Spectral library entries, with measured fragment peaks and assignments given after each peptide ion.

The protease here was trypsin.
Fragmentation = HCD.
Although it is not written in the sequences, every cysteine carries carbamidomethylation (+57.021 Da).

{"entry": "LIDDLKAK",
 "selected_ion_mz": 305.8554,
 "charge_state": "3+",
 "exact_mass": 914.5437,
 "peaks": [[120.081,25],[129.102,100,"y1-18"],[129.594,5],[130.086,18,"y1-17"],[136.076,8],[143.118,5],[147.113,29,"y1"],[155.117,4],[157.133,7],[170.060,4],[174.055,3],[175.119,22],[183.113,6],[183.149,4],[186.124,4],[197.129,3],[197.866,4],[199.181,19,"a2"],[200.139,3,"y2-18"],[201.123,8,"y2-17"],[204.134,3],[217.082,3],[218.150,9,"y2"],[226.118,9],[227.200,7],[229.118,3],[230.168,8,"y4^2"],[235.096,4],[241.129,4],[242.186,5],[244.129,4],[249.675,12],[251.151,5],[258.152,3],[260.197,4],[262.149,3],[272.171,9],[275.208,13],[276.166,4],[285.167,3],[286.150,3],[288.204,5],[300.512,5],[300.831,4],[303.396,9],[304.162,9],[343.204,5],[345.193,4,"y6^2"],[346.245,7,"y3"],[373.180,4],[385.256,11],[390.234,6],[401.286,4],[402.246,6],[417.244,4],[459.329,8,"y4"],[474.230,47],[498.340,16],[501.267,7],[519.279,7],[573.317,3],[574.357,9,"y5"],[587.315,6],[689.383,19,"y6"]]}
Estimated confidence: 90%

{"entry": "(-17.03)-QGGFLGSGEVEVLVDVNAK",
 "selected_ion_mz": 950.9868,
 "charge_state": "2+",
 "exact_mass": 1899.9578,
 "peaks": [[120.081,53,"Imm-F"],[126.941,5],[129.102,15,"y1-18"],[130.086,4,"y1-17"],[136.075,11],[147.113,13,"y1"],[155.081,4],[177.102,10],[200.138,5,"y2-18"],[213.086,4],[218.149,13,"y2"],[219.049,4],[228.133,5],[229.118,4,"EV internal"],[254.149,4],[260.124,4],[286.138,4,"GEV internal"],[303.435,11],[315.167,8,"y3-17"],[332.193,27,"y3"],[345.155,100,"a4"],[373.150,100,"b4"],[390.200,4],[431.261,27,"y4"],[444.210,4],[458.240,27,"a5"],[486.234,58,"b5"],[515.259,8,"a6"],[543.255,41,"b6"],[546.288,67,"y5"],[559.232,9],[612.275,5,"b7-18"],[619.262,8],[630.286,16,"b7"],[645.358,36,"y6"],[658.299,9],[669.304,11,"b8-18"],[679.287,4],[732.352,5],[758.443,54,"y7"],[771.382,8],[775.363,4],[789.371,9],[798.336,13,"b9-18"],[813.397,7],[816.348,17,"b9"],[817.364,8],[857.517,25,"y8"],[897.420,4],[915.425,13,"b10"],[915.935,17],[986.552,49,"y9"],[987.539,11],[1017.486,24],[1026.443,4,"b11-18"],[1085.618,40,"y10"],[1125.542,4],[1132.498,7],[1214.640,11],[1271.679,39,"y12"],[1358.709,25,"y13"],[1397.708,13],[1398.692,4],[1415.736,65,"y14"]]}
Estimated confidence: 99%

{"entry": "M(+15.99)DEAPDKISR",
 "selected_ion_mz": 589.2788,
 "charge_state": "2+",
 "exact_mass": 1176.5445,
 "peaks": [[127.204,4],[129.066,3],[129.102,41],[130.086,4],[136.076,2],[147.113,8],[175.119,14,"y1"],[190.054,7],[198.230,5],[199.071,12,"b2-64"],[199.181,10],[217.064,7],[234.145,5],[242.186,5,"KI internal"],[245.057,2,"b2-18"],[260.199,4],[262.151,11,"y2"],[263.069,34,"b2"],[303.177,8],[316.113,4,"DEA internal"],[328.113,11,"b3-64"],[341.182,5,"PDK internal"],[358.208,16,"y6^2"],[374.103,4,"b3-18"],[375.237,8,"y3"],[392.111,29,"b3"],[393.728,15,"y7^2"],[399.152,8,"b4-64"],[449.244,14,"y8-18^2"],[458.246,10,"y8^2"],[463.150,11,"b4"],[466.724,4],[485.237,2],[503.330,24,"y4"],[515.762,4,"y9^2"],[520.756,4],[526.772,9],[530.304,5],[532.272,6],[532.778,10],[534.753,5],[543.768,6],[547.761,2],[548.267,7],[557.281,64,"p-64^2"],[579.768,22],[618.358,7,"y5"],[659.348,6],[715.410,100,"y6"],[786.447,45,"y7"],[787.430,9],[807.404,6],[858.428,6],[859.443,3],[888.453,11],[897.477,4,"y8-18"],[915.488,23,"y8"],[916.466,4],[918.442,4],[936.445,21],[949.450,2],[950.454,9],[1030.513,12,"y9"],[1040.500,4]]}
Estimated confidence: 99%